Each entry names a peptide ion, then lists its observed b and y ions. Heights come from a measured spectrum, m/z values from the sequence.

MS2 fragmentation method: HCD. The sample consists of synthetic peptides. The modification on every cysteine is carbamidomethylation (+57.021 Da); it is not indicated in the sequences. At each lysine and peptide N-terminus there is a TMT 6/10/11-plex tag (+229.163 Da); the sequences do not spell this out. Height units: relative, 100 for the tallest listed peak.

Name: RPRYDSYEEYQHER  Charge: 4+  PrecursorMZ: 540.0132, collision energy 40
175.1190 <93> = y1
193.6393 <2> = b1²⁺
221.1139 <22> = y3²⁺
304.1616 <46> = y2
306.5100 <63> = b5³⁺
320.2162 <5> = b3²⁺
335.5207 <20> = b6³⁺
366.6748 <6> = y5²⁺
386.2713 <10> = b1
389.8751 <11> = b7³⁺
401.7479 <7> = b4²⁺
432.8893 <32> = b8³⁺
441.2205 <100> = y3
459.2614 <77> = b5²⁺
475.9035 <22> = b9³⁺
502.7774 <24> = b6²⁺
530.2579 <3> = b10³⁺
569.2791 <63> = y4
584.3090 <29> = b7²⁺
648.8303 <79> = b8²⁺
713.3516 <81> = b9²⁺
732.3423 <39> = y5
794.8833 <12> = b10²⁺
858.9126 <4> = b11²⁺
861.3849 <16> = y6
990.4276 <7> = y7
1240.5229 <3> = y9

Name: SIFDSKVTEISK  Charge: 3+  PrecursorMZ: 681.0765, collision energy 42
317.2022 <100> = b1
376.2757 <49> = y1
430.2863 <42> = b2
463.3078 <55> = y2
568.8394 <21> = b6²⁺
576.3918 <32> = y3
577.3547 <14> = b3
618.3737 <8> = b7²⁺
631.9078 <3> = y7²⁺
668.8975 <8> = b8²⁺
675.4238 <30> = y8²⁺
692.3817 <59> = b4
705.4344 <15> = y4
732.9373 <5> = y9²⁺
733.4188 <25> = b9²⁺
779.4137 <8> = b5
789.9608 <3> = b10²⁺
806.4821 <37> = y5
833.4768 <3> = b11²⁺
863.0135 <4> = y11²⁺
905.5505 <12> = y6
1136.6716 <3> = b6
1235.7400 <2> = b7

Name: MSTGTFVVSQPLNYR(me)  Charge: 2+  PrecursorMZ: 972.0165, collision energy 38
189.1346 <82> = y1
352.1979 <22> = y2
361.2107 <100> = b1
448.2427 <64> = b2
466.2408 <13> = y3
549.2904 <37> = b3
579.3250 <5> = y4
606.3119 <34> = b4
676.3777 <50> = y5
707.3596 <68> = b5
804.4363 <12> = y6
854.4280 <100> = b6
891.4683 <46> = y7
953.4964 <98> = b7
990.5367 <35> = y8
1052.5648 <50> = b8
1089.6051 <22> = y9
1139.5968 <26> = b9
1236.6736 <22> = y10
1267.6554 <24> = b10
1337.7212 <10> = y11
1394.7427 <27> = y12
1477.7922 <5> = b12
1495.7904 <17> = y13
1582.8224 <32> = y14
1591.8352 <2> = b13
1754.8984 <2> = b14

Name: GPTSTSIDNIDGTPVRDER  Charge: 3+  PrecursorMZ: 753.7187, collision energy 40
175.1190 <35> = y1
287.1917 <13> = b1
288.1484 <1> = y4²⁺
304.1616 <100> = y2
384.2444 <1> = b2
386.2090 <5> = y6²⁺
419.1885 <7> = y3
465.2436 <23> = y8²⁺
485.2921 <11> = b3
572.3242 <12> = b4
579.2991 <1> = y10²⁺
636.3206 <7> = y11²⁺
673.3718 <14> = b5
760.4039 <24> = b6
771.4108 <3> = y6
873.4879 <5> = b7
920.9838 <2> = b16²⁺
929.4799 <7> = y8
978.4972 <8> = b17²⁺
988.5148 <24> = b8
1043.0186 <2> = b18²⁺
1044.5068 <3> = y9
1102.5577 <12> = b9
1215.6418 <2> = b10
1330.6688 <7> = b11
1387.6903 <1> = b12

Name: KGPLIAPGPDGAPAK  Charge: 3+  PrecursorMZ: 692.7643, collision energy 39
272.6864 <8> = y3²⁺
294.2177 <2> = b1²⁺
322.7284 <8> = b2²⁺
371.2548 <5> = b3²⁺
376.2757 <29> = y1
427.7968 <74> = b4²⁺
442.7556 <4> = y7²⁺
447.3128 <11> = y2
471.2663 <1> = y8²⁺
484.3389 <62> = b5²⁺
519.7927 <7> = y9²⁺
519.8574 <37> = b6²⁺
544.3656 <100> = y3
555.3113 <2> = y10²⁺
568.3838 <2> = b7²⁺
587.4281 <12> = b1
596.8945 <6> = b8²⁺
615.4027 <7> = y4
644.4496 <5> = b2
672.4242 <21> = y5
702.9344 <2> = b10²⁺
731.4451 <1> = b11²⁺
787.4511 <4> = y6
854.5864 <12> = b4
884.5039 <5> = y7
941.5254 <6> = y8
967.6705 <13> = b5
1038.5781 <5> = y9
1038.7075 <7> = b6
1109.6152 <1> = y10